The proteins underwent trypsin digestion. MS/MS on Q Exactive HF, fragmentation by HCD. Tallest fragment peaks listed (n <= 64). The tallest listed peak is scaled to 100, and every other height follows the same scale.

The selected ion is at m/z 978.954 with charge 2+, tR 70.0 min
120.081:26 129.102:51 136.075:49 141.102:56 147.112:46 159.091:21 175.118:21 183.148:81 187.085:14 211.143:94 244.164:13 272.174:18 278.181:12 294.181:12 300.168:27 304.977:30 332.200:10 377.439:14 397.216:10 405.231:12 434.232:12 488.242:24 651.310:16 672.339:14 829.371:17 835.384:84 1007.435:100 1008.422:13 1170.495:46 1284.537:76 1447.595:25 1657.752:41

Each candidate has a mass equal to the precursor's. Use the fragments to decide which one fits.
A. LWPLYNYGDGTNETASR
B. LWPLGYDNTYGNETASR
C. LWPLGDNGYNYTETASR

A
A count of matched b and y ions gives 11 for A, 7 for B and 7 for C.

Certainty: almost certain, 99%
Fragment ions: immonium Y at 136.075 | immonium W at 159.091 | y_1 at 175.118 | int. PL-CO at 183.148 | int. PL at 211.143 | a_2 at 272.174 | b_2 at 300.168 | b_3 at 397.216 | y_4 at 434.232 | int. PLYNY at 651.310 | y_15^2+ at 829.371 | y_8 at 835.384 | y_10 at 1007.435 | y_11 at 1170.495 | y_12 at 1284.537 | y_13 at 1447.595 | y_15 at 1657.752